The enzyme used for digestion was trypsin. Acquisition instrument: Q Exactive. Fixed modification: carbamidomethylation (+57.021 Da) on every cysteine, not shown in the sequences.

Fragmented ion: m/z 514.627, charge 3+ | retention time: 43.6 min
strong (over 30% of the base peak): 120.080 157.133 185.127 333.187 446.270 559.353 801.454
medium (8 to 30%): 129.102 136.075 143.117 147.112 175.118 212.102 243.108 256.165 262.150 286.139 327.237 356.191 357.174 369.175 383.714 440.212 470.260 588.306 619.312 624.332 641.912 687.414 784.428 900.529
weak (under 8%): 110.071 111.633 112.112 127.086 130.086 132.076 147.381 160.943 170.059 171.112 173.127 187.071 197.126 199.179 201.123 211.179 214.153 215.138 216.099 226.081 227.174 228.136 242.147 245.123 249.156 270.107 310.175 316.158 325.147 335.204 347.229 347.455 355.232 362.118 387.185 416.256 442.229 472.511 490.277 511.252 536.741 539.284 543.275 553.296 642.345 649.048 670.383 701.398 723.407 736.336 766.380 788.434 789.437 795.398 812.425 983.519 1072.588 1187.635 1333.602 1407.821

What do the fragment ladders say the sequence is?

Charge 3+ and m/z 514.627 put the neutral mass of the precursor at 1540.859 Da.

With water plus a proton (19.018) as the starting point, the y ladder from the C-terminus reads:
y1 175.118: +156.100 = R
y2 262.150: +87.032 = S
y3 333.187: +71.037 = A
y4 446.270: +113.083 = L/I
y5 559.353: +113.083 = L/I
y6 687.414: +128.061 = Q
y7 801.454: +114.040 = N
y8 900.529: +99.075 = V
y(n) 1187.635: +287.106 = a gap that this step does not resolve
Last y ion to MH+: 354.23 = a gap that this step does not resolve

b series, read from the N-terminus, beginning at a proton (1.007):
b2 185.127: +184.120 = possibly A + L/I
b3 256.165: +71.038 = A
b4 355.232: +99.067 = V
b5 470.260: +115.028 = D
b7 642.345: +172.085 = possibly A + T
b(n) 983.519: +341.174 = a gap that this step does not resolve

Reading, N- to C-terminus: <184.120>AVD<172.085>VNQLLASR (unresolved stretches are given as masses). Each L may be isoleucine.

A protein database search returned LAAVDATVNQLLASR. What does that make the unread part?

LA accounts for the 184.120 gap (calc. 184.121).
AT accounts for the 172.085 gap (calc. 172.085).
The peptide's calculated mass is 1540.857 Da.

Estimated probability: 99%
Peak assignments: 143.117 -> internal-AV-CO, 157.133 -> a2, 171.112 -> internal-AV, 173.127 -> internal-TV-CO, 175.118 -> y1, 185.127 -> b2, 187.071 -> internal-DA, 199.179 -> internal-LL-CO, 201.123 -> internal-TV, 214.153 -> internal-QL-CO, 227.174 -> internal-LL, 242.147 -> internal-QL, 243.108 -> internal-NQ, 245.123 -> y2-NH3, 256.165 -> b3, 262.150 -> y2, 286.139 -> internal-AVD, 316.158 -> y3-NH3, 327.237 -> a4, 333.187 -> y3, 335.204 -> y6-H2O²⁺, 355.232 -> b4, 356.191 -> internal-NQL, 357.174 -> internal-AAVD, 387.185 -> internal-VDAT, 446.270 -> y4, 470.260 -> b5, 559.353 -> y5, 624.332 -> b7-H2O, 642.345 -> b7, 670.383 -> y6-NH3, 687.414 -> y6, 723.407 -> b8-H2O, 784.428 -> y7-NH3, 801.454 -> y7, 900.529 -> y8, 983.519 -> b10, 1187.635 -> y11